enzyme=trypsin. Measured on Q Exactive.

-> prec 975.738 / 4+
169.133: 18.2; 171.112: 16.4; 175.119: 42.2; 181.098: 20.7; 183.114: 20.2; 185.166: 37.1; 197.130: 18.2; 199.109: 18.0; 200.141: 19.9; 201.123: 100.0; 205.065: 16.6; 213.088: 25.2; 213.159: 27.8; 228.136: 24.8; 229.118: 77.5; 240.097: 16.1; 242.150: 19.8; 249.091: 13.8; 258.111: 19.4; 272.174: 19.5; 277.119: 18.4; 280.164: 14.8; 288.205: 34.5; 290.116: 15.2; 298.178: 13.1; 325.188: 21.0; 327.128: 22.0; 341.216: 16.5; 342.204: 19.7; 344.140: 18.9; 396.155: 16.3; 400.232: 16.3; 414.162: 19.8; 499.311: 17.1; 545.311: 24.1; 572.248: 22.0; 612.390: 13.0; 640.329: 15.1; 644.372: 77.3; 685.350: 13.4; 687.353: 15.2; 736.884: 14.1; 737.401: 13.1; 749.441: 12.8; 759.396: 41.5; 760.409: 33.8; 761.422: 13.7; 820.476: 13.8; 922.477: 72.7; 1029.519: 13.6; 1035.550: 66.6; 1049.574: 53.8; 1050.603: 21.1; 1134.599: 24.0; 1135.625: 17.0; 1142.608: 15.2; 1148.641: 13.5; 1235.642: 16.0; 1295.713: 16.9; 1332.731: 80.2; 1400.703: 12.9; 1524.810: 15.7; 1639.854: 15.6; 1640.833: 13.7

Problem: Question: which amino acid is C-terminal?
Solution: Arginine (R)

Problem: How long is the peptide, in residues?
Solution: A total of 34 residues.

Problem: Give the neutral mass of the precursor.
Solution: Take the m/z, subtract 1.00728, multiply what remains by 4, and you get 3898.923 Da.

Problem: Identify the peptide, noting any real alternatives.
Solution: DLIDDLKSELSGNFEQVIVGM(ox)M(ox)TPTVLYDVQELR, 0.99

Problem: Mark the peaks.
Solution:
a(2) 201.123
y(11) 1332.731
b(2) 229.118
y(5) 644.372
y(7) 922.477
y(8) 1035.550
y(1) 175.119
y(6) 759.396
internal-VI-CO 185.166
y(2) 288.205
internal-VI 213.159
internal-QV 228.136
y(4) 545.311
y(9) 1134.599
b(5) 572.248
internal-TP-H2O 181.098
internal-QV-CO 200.141
b(3) 342.204
internal-EQ 258.111
internal-FE 277.119
internal-TP 199.109
internal-GM(ox) 205.065
internal-TP-CO 171.112
internal-EQ-H2O 240.097
y(10) 1235.642
b(10) 1142.608
internal-PTV-H2O 280.164
internal-M(ox)T 249.091
b(9) 1029.519
b(6) 685.350
internal-PTV 298.178
b(13) 1400.703